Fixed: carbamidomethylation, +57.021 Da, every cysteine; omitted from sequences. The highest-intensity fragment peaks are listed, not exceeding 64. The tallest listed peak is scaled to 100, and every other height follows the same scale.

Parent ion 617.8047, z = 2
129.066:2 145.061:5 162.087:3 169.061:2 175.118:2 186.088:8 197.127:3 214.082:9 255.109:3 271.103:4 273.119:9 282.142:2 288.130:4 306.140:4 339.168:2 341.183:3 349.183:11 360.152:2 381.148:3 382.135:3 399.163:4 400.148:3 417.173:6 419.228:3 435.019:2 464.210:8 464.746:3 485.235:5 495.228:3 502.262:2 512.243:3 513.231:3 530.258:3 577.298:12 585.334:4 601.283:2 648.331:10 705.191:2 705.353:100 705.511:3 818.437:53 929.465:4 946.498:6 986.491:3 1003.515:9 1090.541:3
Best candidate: GSSGQIGALDSSR (0.99)
Chemical formula: C48H83N17O21
Calculated mass: 1233.5949 Da
Precursor mass error: -0.1 ppm
Cleavages seen: 10 of 12
Observed mass: 1233.595 Da
Order taken from the database: G1-S2
Annotated peaks:
mz,ion
705.353,y7
818.437,y8
577.298,y5
349.183,y3
648.331,y6
1003.515,y10
273.119,int(SGQ)
214.082,b3-H2O
464.210,y4
186.088,int(GQ)
946.498,y9
417.173,b5
145.061,b2
929.465,y9-NH3
271.103,b4-H2O
399.163,b5-H2O
400.148,b5-NH3
464.746,y9-H2O++
512.243,b6-H2O
530.258,b6
1090.541,y11
513.231,b6-NH3
255.109,int(SGQ-H2O)
986.491,y10-NH3
129.066,int(GA)
360.152,int(SSGQ)
175.118,y1
502.262,y10++

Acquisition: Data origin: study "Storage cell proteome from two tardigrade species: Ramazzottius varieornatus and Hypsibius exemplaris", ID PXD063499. Species listed for the study: Ramazzottius varieornatus and Hypsibius exemplaris. Sample details: material: storage cells; treatment: starved 48 h. The protease used was trypsin. Tandem mass spectra were obtained on Orbitrap Exploris 480 by means of HCD fragmentation.